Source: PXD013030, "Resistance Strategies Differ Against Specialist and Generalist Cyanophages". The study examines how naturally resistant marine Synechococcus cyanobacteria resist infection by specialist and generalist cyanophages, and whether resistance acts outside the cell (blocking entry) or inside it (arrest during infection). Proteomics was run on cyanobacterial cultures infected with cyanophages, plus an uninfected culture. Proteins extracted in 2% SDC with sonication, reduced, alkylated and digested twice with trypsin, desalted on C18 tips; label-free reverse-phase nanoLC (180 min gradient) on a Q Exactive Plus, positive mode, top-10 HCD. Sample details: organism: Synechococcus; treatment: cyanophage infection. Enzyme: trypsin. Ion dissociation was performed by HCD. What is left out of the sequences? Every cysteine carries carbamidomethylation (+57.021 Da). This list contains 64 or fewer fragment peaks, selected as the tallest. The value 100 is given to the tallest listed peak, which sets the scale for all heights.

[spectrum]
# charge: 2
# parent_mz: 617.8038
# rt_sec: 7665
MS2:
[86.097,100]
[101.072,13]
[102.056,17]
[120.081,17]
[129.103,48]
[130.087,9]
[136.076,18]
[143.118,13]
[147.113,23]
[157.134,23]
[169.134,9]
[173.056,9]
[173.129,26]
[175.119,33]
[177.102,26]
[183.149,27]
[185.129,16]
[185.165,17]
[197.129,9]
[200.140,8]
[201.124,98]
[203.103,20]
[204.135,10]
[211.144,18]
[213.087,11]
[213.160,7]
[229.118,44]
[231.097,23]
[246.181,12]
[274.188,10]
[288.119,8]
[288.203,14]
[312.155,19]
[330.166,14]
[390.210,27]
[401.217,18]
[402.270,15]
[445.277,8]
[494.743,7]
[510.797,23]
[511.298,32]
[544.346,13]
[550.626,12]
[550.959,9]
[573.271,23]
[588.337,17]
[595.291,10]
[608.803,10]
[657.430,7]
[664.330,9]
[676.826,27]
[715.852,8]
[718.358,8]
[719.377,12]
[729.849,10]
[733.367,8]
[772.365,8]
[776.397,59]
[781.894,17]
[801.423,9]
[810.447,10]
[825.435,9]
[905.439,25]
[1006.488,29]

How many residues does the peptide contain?
A total of 12 residues.

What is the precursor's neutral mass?
Computed: 1233.593 Da. Method: (m/z − 1.00728) × 2.

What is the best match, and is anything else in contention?
DLTEGMADGVVK
How sure: 0.99

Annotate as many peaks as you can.
86.097 = imm. L/I; 102.056 = imm. E; 129.103 = y_1-H2O; 130.087 = y_1-NH3; 147.113 = y_1; 201.124 = a_2; 229.118 = b_2; 246.181 = y_2; 288.119 = internal TEG; 312.155 = b_3-H2O; 330.166 = b_3; 402.270 = y_4; 494.743 = y_10-H2O 2+; 588.337 = y_6; 608.803 = parent-H2O 2+; 719.377 = y_7; 776.397 = y_8; 905.439 = y_9; 1006.488 = y_10

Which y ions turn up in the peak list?
y1, y2, y4, y6, y7, y8, y9 and y10.

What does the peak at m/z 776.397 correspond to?
Identity of m/z 776.397: y_8 - the last 8 residues (GMADGVVK), charge 1+.

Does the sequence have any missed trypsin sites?
Count: 0.